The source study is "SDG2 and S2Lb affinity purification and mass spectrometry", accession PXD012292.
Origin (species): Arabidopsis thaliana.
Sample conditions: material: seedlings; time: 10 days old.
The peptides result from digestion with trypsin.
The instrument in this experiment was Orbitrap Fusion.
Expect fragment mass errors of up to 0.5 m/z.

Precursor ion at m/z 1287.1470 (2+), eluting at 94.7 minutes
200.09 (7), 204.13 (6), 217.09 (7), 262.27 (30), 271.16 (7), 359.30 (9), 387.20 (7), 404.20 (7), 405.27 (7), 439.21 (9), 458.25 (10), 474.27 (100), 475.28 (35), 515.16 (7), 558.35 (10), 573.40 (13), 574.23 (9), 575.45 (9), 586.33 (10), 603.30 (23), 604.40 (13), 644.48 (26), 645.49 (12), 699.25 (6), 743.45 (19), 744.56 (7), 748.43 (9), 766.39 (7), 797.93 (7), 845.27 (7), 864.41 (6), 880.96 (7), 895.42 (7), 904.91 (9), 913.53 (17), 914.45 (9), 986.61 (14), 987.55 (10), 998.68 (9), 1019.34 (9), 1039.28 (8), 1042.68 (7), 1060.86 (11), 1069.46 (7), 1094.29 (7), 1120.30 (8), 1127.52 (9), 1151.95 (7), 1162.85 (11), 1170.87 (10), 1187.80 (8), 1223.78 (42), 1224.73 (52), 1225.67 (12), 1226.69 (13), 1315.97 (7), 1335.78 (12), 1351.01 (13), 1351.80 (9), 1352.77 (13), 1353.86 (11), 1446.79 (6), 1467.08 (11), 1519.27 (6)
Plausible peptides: {"AQAANFPFC(cam)TIEPNVGIVAVPDSR": 0.99}
Formula: C114H177N31O35S
Theoretical neutral mass: 2572.2744 Da
Backbone bonds with an ion: 11 of 23
Observed mass: 2572.279 Da
Interpreted peaks: 200.09 -> b2, 262.27 -> y2, 271.16 -> b3, 359.30 -> y3-H2O, 439.21 -> b5-NH3, 474.27 -> y4, 475.28 -> y4 iso1, 573.40 -> y5, 586.33 -> b6-NH3, 603.30 -> b6, 644.48 -> y6, 645.49 -> y6 iso1, 743.45 -> y7, 744.56 -> y7 iso1, 913.53 -> y9, 914.45 -> y9 iso1, 1187.80 -> y22++, 1223.78 -> y12, 1335.78 -> y13-NH3, 1352.77 -> y13, 1353.86 -> y13 iso1